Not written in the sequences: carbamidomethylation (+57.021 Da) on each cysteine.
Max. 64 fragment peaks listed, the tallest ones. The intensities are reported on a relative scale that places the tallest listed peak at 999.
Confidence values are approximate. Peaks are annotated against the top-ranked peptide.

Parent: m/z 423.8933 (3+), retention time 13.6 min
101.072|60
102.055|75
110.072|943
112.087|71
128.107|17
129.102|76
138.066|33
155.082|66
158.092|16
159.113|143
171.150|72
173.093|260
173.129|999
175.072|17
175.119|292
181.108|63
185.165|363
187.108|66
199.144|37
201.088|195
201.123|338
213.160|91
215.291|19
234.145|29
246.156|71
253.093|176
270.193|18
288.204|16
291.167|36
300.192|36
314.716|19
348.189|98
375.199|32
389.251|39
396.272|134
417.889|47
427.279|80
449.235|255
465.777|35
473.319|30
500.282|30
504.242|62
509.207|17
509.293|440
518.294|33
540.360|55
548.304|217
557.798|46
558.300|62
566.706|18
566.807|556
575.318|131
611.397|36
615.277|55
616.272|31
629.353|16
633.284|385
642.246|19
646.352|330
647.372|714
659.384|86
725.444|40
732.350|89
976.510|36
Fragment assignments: 110.072: imm H, 112.087: imm R-NH3, 158.092: y1-NH3, 175.119: y1, 253.093: b2, 314.716: y5^2, 417.889: prec-H2O^3, 427.279: y3-NH3, 465.777: y8^2, 509.293: y9^2, 540.360: y4-NH3, 557.798: y10-H2O^2, 558.300: y10-H2O^2 iso1, 566.807: y10^2, 611.397: y5-NH3, 642.246: b6, 725.444: y6-NH3
Candidates:
- HDSSTNALIRR: 99%
Elemental formula: C51H88N20O18; Monoisotopic mass: 1268.6585 Da; Bond coverage: 5 of 10; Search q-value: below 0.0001; From protein: Glucose-6-phosphate isomerase (pgi, Q0RUK4); Order taken from the database: S4-N6, A7-R10

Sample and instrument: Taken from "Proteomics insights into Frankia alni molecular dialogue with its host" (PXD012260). This one is from Frankia alni ACN14a. Sample details: strain: ACN14a. The digesting enzyme was trypsin. What were the spectra measured on? Q Exactive.